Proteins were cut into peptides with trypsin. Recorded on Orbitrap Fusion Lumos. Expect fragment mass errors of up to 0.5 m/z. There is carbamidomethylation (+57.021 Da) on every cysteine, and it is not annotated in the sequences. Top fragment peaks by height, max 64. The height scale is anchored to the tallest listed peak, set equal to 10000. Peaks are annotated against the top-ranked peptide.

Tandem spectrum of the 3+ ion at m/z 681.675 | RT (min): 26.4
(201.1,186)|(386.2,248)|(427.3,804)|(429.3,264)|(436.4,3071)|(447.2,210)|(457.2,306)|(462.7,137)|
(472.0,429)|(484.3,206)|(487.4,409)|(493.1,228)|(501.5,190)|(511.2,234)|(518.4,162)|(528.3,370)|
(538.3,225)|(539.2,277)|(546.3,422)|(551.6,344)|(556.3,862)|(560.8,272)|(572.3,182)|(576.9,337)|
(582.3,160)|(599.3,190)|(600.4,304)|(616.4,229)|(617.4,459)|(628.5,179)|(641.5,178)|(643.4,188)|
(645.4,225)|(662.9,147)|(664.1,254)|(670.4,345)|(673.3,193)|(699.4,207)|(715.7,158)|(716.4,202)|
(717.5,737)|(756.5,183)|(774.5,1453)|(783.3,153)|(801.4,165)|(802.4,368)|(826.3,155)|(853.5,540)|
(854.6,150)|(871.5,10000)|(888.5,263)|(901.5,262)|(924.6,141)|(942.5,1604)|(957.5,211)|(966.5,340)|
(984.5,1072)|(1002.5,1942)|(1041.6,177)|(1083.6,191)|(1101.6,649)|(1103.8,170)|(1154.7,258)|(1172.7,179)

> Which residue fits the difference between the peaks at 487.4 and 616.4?
Between the peaks lies a gap of 129.0, matching glutamate (E), for which the residue mass is 129.0.

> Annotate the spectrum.
m/z 487.4: y4+
m/z 616.4: y5+ +E
m/z 717.5: y6+ +T
m/z 774.5: y7+ +G
m/z 871.5: y8+ +P
m/z 942.5: y9+ +A
m/z 472.0: y9++
m/z 1041.6: y10+ +V
m/z 386.2: b4+
m/z 457.2: b5+ +A
m/z 556.3: b6+ +V
m/z 643.4: b7+ +S
m/z 888.5: b10+ +GTS
m/z 1002.5: b11+ +N
m/z 1101.6: b12+ +V
m/z 551.6: b12++
m/z 699.4: y6-H2O+
m/z 853.5: y8-H2O+
m/z 427.3: y8-H2O++
m/z 538.3: b6-H2O+
m/z 984.5: b11-H2O+
m/z 1154.7: b13-H2O+
m/z 429.3: a5+
m/z 854.6: y8-H2O+ isotope

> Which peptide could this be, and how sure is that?
AEGQAVSGTSNVAPGTEVNVR (confidence 0.99)

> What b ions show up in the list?
b4, b5, b6, b7, b10, b11 and b12.

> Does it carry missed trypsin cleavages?
No.

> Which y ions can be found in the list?
y4, y5, y6, y7, y8, y9 and y10.

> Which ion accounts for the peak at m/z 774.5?
You are looking at y7+ at m/z 774.5, which corresponds to the last 7 residues (GTEVNVR), charge 1+.